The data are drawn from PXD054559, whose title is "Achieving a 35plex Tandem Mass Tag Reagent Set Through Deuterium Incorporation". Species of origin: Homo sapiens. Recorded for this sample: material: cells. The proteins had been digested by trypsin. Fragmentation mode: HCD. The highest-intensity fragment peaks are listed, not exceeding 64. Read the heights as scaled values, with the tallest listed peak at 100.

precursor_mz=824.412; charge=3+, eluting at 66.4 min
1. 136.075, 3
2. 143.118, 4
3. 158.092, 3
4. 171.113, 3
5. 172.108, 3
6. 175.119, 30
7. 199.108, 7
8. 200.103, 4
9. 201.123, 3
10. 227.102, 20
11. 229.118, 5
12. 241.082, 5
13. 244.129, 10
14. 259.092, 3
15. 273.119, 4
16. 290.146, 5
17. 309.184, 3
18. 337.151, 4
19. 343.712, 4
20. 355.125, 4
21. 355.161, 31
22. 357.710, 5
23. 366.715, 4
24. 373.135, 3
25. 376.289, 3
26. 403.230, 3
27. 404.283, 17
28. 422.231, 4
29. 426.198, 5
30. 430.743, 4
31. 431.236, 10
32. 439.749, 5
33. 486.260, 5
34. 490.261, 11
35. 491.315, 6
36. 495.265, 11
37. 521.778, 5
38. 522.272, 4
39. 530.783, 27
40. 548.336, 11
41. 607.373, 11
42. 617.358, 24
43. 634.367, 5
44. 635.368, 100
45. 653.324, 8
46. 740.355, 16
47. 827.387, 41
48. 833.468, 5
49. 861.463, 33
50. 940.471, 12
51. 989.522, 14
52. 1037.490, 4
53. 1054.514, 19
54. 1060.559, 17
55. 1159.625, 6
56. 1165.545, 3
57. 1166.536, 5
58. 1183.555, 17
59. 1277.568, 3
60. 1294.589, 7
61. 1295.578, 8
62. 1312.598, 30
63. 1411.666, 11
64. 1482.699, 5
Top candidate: (+304.21)-VSGSPEQAVEENLSSYSLDR
ID confidence: almost certain, 99%
Mods: a TMTpro tag on the N-terminus | Chemical formula: C98[13C]7H168N26[15N]2O40 | Calculated monoisotopic mass: 2470.2148 Da | Explained intensity: 85% | Bond coverage: 18 of 19 | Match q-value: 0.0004 | Protein match: Transforming acidic coiled-coil-containing protein 3 (TACC3, Q9Y6A5) | Location: 174-193 | Species: Homo sapiens | Neutral mass: 2470.214 Da
Fragment ions: y1 at 175.119; y2 at 290.146; y3 at 403.230; y4 at 490.261; y5 at 653.324; y6 at 740.355; y7 at 827.387; y8 at 940.471; y9 at 1054.514; y10 at 1183.555; y11 at 1312.598; y12 at 1411.666; y13 at 1482.699; b1 at 404.283; b2 at 491.315; b3 at 548.336; b4 at 635.368; b6 at 861.463; b7 at 989.522; b8 at 1060.559; b9 at 1159.625; y1-NH3 at 158.092; y2-NH3 at 273.119; y9-NH3 at 1037.490; y10-H2O at 1165.545; y10-NH3 at 1166.536; y11-H2O at 1294.589; y11-NH3 at 1295.578; b4-H2O at 617.358; a1 at 376.289; a4 at 607.373; a6 at 833.468; int(AV-CO) at 143.118; int(AV) at 171.113; int(QA-CO) at 172.108; int(PE-CO) at 199.108; int(QA) at 200.103; int(LS) at 201.123; int(PE) at 227.102; int(VE) at 229.118; int(EE-H2O) at 241.082; int(EE) at 259.092; int(PEQ-H2O) at 337.151; int(EEN-H2O) at 355.125; int(PEQ) at 355.161; int(EEN) at 373.135; int(PEQA) at 426.198; Imm-Y at 136.075